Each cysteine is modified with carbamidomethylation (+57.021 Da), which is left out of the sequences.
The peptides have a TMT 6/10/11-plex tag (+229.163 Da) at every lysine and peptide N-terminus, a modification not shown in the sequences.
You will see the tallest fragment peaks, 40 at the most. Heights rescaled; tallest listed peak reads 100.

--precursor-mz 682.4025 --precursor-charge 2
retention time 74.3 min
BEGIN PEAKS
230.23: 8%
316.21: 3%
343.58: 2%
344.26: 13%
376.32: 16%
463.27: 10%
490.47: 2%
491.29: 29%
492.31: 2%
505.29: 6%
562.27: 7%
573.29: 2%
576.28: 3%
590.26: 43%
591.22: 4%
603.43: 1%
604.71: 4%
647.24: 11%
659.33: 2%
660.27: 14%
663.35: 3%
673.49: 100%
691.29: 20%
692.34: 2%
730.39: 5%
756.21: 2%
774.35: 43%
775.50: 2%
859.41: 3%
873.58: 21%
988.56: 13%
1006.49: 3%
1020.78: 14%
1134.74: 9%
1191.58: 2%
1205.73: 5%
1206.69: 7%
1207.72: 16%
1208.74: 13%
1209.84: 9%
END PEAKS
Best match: NFVTPAEK
Estimated probability: 99%
Elemental formula: C57[13C]8H104N12[15N]2O17; Calculated monoisotopic mass: 1362.7913 Da; Precursor error: -0.6 ppm; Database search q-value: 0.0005
Fragment annotation:
BEGIN PEAKS
230.23: 8% n/a
316.21: 3% a1
343.58: 2% n/a
344.26: 13% b1
376.32: 16% y1
463.27: 10% a2
490.47: 2% n/a
491.29: 29% b2
492.31: 2% b2 isotope
505.29: 6% y2
562.27: 7% a3
573.29: 2% b3-NH3
576.28: 3% y3
590.26: 43% b3
591.22: 4% b3 isotope
603.43: 1% n/a
604.71: 4% n/a
647.24: 11% n/a
659.33: 2% n/a
660.27: 14% n/a
663.35: 3% a4
673.49: 100% n/a
691.29: 20% b4
692.34: 2% b4 isotope
730.39: 5% n/a
756.21: 2% n/a
774.35: 43% y5
775.50: 2% y5 isotope
859.41: 3% b6
873.58: 21% y6
988.56: 13% b7
1006.49: 3% n/a
1020.78: 14% y7
1134.74: 9% n/a
1191.58: 2% n/a
1205.73: 5% n/a
1206.69: 7% n/a
1207.72: 16% n/a
1208.74: 13% n/a
1209.84: 9% n/a
END PEAKS

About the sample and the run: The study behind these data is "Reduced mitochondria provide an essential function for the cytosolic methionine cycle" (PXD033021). Organism: Paratrimastix pyriformis. Experimental condition: material: cells; tmt channels: differential centrifugation subcellular fractions (LOPIT). Protease used: trypsin. The instrument in this experiment was Orbitrap Fusion; ions were fragmented by CID. The fragment scans are low resolution (about ±0.5 m/z).